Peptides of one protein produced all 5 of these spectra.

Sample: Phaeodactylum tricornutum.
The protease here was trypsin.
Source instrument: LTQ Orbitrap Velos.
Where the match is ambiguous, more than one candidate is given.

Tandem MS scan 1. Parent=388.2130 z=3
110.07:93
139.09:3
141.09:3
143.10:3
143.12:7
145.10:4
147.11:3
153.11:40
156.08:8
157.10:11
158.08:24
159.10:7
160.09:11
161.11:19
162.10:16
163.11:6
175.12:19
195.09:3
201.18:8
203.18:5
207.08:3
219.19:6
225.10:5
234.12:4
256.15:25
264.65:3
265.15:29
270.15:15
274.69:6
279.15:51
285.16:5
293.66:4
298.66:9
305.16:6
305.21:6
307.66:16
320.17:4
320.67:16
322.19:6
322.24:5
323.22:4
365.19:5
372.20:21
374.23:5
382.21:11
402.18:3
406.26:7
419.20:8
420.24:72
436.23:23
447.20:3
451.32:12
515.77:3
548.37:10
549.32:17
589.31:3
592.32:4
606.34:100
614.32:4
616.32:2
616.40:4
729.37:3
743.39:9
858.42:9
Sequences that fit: {"[+304.2054]-N[+0.9840]HGINFR": 0.99}
What each peak is:
| m/z | ion |
|---|---|
| 110.07 | imm. H |
| 175.12 | y(1)+ |
| 195.09 | internal HG |
| 270.15 | b(2)-H2O++ |
| 279.15 | b(2)++ |
| 285.16 | internal GIN |
| 298.66 | b(3)-H2O++ |
| 305.16 | y(2)-NH3+ |
| 307.66 | b(3)++ |
| 322.19 | y(2)+ |
| 372.20 | y(6)++ |
| 382.21 | precursor-H2O+++ |
| 419.20 | y(3)-NH3+ |
| 420.24 | b(1)+ |
| 436.23 | y(3)+ |
| 549.32 | y(4)+ |
| 589.31 | y(5)-NH3+ |
| 606.34 | y(5)+ |
| 614.32 | b(3)+ |
| 743.39 | y(6)+ |

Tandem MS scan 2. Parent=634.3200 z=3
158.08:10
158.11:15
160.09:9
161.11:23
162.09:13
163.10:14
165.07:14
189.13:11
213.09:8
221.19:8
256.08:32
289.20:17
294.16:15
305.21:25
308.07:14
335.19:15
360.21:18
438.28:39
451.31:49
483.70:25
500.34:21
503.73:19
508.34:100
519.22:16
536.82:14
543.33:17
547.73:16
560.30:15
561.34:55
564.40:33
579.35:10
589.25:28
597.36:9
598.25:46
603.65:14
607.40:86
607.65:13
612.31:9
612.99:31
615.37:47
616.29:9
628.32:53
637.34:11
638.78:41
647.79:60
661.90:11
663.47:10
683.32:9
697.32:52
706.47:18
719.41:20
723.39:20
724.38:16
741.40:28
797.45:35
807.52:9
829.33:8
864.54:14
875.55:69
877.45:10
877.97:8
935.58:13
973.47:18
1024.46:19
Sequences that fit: {"M[+15.9949]C[+57.0215]GVDHIHAGTVVGK[+304.2054]": 0.99}
What each peak is:
| m/z | ion |
|---|---|
| 305.21 | whole tag |
| 308.07 | b(2)+ |
| 451.31 | y(1)+ |
| 483.70 | b(8)++ |
| 508.34 | y(2)+ |
| 519.22 | b(9)++ |
| 536.82 | y(8)++ |
| 547.73 | b(10)++ |
| 589.25 | b(11)-H2O++ |
| 598.25 | b(11)++ |
| 607.40 | y(3)+ |
| 612.99 | precursor-CH4SO+++ |
| 628.32 | precursor-H2O+++ |
| 638.78 | b(12)-H2O++ |
| 647.79 | b(12)++ |
| 661.90 | y(10)++ |
| 697.32 | b(13)++ |
| 706.47 | y(4)+ |
| 719.41 | y(11)++ |
| 797.45 | y(13)++ |
| 807.52 | y(5)+ |
| 829.33 | b(7)+ |
| 864.54 | y(6)+ |
| 935.58 | y(7)+ |

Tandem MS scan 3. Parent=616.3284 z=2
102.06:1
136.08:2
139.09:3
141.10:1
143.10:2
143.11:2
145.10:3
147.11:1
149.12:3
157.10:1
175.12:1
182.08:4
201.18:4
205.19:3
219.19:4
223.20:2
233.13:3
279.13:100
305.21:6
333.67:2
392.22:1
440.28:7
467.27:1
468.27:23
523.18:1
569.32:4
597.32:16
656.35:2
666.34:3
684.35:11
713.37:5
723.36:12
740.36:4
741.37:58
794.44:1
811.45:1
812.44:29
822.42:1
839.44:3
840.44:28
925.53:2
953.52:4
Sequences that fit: {"[+304.2054]-YESGVIPY": 0.99}
What each peak is:
| m/z | ion |
|---|---|
| 102.06 | imm. E |
| 136.08 | imm. Y |
| 157.10 | internal GV |
| 182.08 | y(1)+ |
| 279.13 | y(2)+ |
| 305.21 | whole tag |
| 392.22 | y(3)+ |
| 440.28 | a(1)+ |
| 468.27 | b(1)+ |
| 569.32 | a(2)+ |
| 597.32 | b(2)+ |
| 656.35 | a(3)+ |
| 666.34 | b(3)-H2O+ |
| 684.35 | b(3)+ |
| 713.37 | a(4)+ |
| 723.36 | b(4)-H2O+ |
| 741.37 | b(4)+ |
| 812.44 | a(5)+ |
| 822.42 | b(5)-H2O+ |
| 840.44 | b(5)+ |
| 925.53 | a(6)+ |
| 953.52 | b(6)+ |

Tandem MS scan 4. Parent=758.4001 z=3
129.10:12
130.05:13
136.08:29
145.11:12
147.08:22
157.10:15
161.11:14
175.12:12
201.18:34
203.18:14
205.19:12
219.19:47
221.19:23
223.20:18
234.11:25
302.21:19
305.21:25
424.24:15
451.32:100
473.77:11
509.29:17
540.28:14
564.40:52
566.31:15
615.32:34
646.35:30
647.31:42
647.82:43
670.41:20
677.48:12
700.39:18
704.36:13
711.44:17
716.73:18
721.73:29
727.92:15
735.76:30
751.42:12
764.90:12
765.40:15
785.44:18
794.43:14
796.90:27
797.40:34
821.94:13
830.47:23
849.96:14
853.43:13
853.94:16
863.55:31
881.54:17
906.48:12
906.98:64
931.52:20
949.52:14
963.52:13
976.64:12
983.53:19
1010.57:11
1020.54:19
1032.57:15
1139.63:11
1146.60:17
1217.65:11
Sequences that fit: {"[+304.2054]-GGLDFLK[+304.2054]DDENINSQ": 0.99}
What each peak is:
| m/z | ion |
|---|---|
| 130.05 | y(1)-NH3+ |
| 147.08 | y(1)+ |
| 234.11 | y(2)+ |
| 305.21 | whole tag |
| 670.41 | b(7)++ |
| 727.92 | b(8)++ |
| 785.44 | b(9)++ |
| 794.43 | b(5)+ |
| 849.96 | b(10)++ |
| 906.98 | b(11)++ |
| 963.52 | b(12)++ |
| 1020.54 | b(13)++ |

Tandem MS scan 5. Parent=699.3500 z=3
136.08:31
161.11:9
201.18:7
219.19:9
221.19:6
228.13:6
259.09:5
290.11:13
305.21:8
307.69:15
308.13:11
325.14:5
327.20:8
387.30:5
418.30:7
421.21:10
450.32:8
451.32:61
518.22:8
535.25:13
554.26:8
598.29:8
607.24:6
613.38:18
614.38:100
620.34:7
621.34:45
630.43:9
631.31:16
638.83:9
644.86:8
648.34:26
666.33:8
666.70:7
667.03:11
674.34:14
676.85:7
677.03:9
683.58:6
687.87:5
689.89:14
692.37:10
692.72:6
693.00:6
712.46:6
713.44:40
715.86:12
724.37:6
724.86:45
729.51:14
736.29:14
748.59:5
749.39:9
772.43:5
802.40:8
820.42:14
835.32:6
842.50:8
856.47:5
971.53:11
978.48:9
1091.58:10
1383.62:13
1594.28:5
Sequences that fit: {"GSYLNITAGTM[+15.9949]EEVYK[+304.2054]": 0.99}
What each peak is:
| m/z | ion |
|---|---|
| 136.08 | imm. Y |
| 228.13 | internal LN |
| 259.09 | internal EE |
| 290.11 | b(3)-H2O+ |
| 307.69 | y(2)++ |
| 308.13 | b(3)+ |
| 421.21 | b(4)+ |
| 451.32 | y(1)+ |
| 518.22 | b(5)-NH3+ |
| 535.25 | b(5)+ |
| 614.38 | y(2)+ |
| 620.34 | a(6)+ |
| 631.31 | b(6)-NH3+ |
| 638.83 | y(8)++ |
| 648.34 | b(6)+ |
| 674.34 | y(9)++ |
| 713.44 | y(3)+ |
| 715.86 | y(10)-H2O++ |
| 724.86 | y(10)++ |
| 749.39 | b(7)+ |
| 802.40 | b(8)-H2O+ |
| 820.42 | b(8)+ |
| 842.50 | y(4)+ |
| 971.53 | y(5)+ |
| 978.48 | b(10)+ |
| 1383.62 | b(13)+ |

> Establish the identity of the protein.
Ribulose bisphosphate carboxylase large chain (rbcL, Q9TK52).

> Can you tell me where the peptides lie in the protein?
YESGVIPY (16-23), GGLDFLKDDENINSQ (199-213), GSYLNITAGTMEEVYK (241-256), NHGINFR (309-315), MCGVDHIHAGTVVGK (323-337).

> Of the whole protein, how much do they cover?
That is 61 of 490 residues, so 12%.